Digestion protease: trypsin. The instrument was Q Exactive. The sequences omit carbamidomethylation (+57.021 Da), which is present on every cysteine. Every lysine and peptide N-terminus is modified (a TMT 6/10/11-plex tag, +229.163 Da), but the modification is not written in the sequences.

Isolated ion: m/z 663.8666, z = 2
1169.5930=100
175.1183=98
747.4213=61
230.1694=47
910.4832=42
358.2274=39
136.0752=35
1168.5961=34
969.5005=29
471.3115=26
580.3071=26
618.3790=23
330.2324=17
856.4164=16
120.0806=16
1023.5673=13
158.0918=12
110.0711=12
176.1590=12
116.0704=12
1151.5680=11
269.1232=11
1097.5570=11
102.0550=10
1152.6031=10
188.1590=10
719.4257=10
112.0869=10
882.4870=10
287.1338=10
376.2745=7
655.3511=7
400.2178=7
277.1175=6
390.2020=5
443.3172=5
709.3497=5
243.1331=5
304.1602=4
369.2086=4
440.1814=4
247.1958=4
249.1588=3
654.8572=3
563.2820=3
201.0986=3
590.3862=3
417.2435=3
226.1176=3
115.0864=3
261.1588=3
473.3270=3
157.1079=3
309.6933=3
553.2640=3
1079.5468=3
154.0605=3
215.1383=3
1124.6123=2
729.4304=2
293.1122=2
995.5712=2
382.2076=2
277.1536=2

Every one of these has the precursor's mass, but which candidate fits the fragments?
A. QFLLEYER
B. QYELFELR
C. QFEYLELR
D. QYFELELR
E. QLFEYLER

E (QLFEYLER). A count of matched b and y ions gives 8 for A, 6 for B, 6 for C, 6 for D and 14 for E.

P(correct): 99%
Fragment annotation:
175.12 y1
304.16 y2
417.24 y3
580.31 y4
709.35 y5
856.42 y6
969.50 y7
358.23 b1
471.31 b2
618.38 b3
747.42 b4
910.48 b5
1023.57 b6
1152.60 b7
157.11 y1-H2O
158.09 y1-NH3
287.13 y2-NH3
400.22 y3-NH3
563.28 y4-NH3
330.23 a1
443.32 a2
590.39 a3
719.43 a4
882.49 a5
995.57 a6
1124.61 a7
654.86 p-H2O^2
655.35 p-NH3^2
215.14 internal LE-CO
243.13 internal LE
249.16 internal YL-CO
261.16 internal LF
277.12 internal FE
277.15 internal YL
293.11 internal EY
390.20 internal LFE
440.18 internal FEY
553.26 internal LFEY
102.06 imm(E)
112.09 imm(R-NH3)
120.08 imm(F)
136.08 imm(Y)
230.17 intact tag